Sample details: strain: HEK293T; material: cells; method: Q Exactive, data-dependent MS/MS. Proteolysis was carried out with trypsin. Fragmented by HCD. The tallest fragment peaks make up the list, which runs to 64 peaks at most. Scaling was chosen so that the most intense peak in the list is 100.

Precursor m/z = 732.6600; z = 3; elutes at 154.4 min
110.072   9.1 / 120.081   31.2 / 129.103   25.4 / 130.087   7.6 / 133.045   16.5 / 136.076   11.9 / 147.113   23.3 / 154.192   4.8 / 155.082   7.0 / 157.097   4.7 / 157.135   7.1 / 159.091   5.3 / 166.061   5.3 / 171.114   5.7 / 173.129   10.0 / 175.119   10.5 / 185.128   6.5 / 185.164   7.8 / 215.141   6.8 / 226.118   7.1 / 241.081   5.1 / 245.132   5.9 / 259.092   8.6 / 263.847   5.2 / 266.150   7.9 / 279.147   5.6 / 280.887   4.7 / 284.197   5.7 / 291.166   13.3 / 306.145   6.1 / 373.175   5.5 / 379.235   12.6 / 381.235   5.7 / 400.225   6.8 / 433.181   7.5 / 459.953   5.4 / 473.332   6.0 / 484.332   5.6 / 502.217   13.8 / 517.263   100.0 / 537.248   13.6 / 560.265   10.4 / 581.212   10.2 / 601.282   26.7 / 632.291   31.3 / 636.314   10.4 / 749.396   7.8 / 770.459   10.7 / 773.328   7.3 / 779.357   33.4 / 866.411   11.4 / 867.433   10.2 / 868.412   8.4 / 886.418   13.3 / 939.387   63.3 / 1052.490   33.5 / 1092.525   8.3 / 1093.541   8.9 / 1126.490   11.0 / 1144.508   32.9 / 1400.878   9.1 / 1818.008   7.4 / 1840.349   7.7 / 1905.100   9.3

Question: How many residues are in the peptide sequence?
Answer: 19 amino acid residues.

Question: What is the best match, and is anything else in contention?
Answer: DKEEVN[Deamidated]GIEEIC[Carbamidomethyl]FDPEGSK (99%)

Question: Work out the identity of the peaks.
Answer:
120.081: imm F
129.103: y1-H2O
130.087: y1-NH3
133.045: imm C(cam)
147.113: y1
171.114: internal GI
226.118: b2-H2O
241.081: internal EE-H2O
259.092: internal EE
291.166: y3
373.175: b3
502.217: b4
517.263: y5
601.282: b5
632.291: y6
773.328: b7
779.357: y7
868.412: b8-H2O
886.418: b8
939.387: y8
1052.490: y9
1126.490: b10-H2O
1144.508: b10

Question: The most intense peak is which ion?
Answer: It is y5 at m/z 517.263: the last 5 residues (PEGSK), charge 1+.

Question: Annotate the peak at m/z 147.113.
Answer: For m/z 147.113, the assignment is y1: the last residue (K), charge 1+.

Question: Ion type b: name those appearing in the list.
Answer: b3, b4, b5, b7, b8 and b10.